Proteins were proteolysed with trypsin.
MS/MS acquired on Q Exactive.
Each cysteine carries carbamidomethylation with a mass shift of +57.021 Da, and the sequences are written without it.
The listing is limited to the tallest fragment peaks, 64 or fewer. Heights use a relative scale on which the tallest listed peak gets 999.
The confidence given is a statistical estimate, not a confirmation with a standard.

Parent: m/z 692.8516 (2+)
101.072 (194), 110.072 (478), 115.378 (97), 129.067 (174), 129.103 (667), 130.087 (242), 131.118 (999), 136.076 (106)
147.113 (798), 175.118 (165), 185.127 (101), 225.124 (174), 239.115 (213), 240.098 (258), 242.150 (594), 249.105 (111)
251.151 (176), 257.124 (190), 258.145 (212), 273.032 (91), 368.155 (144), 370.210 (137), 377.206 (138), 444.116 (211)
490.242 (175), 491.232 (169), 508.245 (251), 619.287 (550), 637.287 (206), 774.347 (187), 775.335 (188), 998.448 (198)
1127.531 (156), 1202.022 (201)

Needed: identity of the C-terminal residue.
Residue: lysine (K).

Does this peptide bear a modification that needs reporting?
None to report.

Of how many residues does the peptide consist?
Residues: 11.

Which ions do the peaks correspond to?
101.072 [immonium Q] | 110.072 [immonium H] | 129.103 [y1-H2O] | 130.087 [y1-NH3] | 147.113 [y1] | 225.124 [b2-NH3] | 242.150 [b2] | 251.151 [int LH] | 257.124 [int QQ] | 258.145 [y2-H2O] | 370.210 [b3] | 377.206 [y3] | 508.245 [y4] | 637.287 [y5] | 774.347 [y6]

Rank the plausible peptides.
LQQQLHEMTEK
Confidence: high

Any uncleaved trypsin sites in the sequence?
Count: 0.

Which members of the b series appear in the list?
b2 and b3.

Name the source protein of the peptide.
Alanine--tRNA ligase (HMPREF9195_02221, A0AA87TFK0, Treponema medium), residues 277 to 287.

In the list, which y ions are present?
y1, y3, y4, y5 and y6.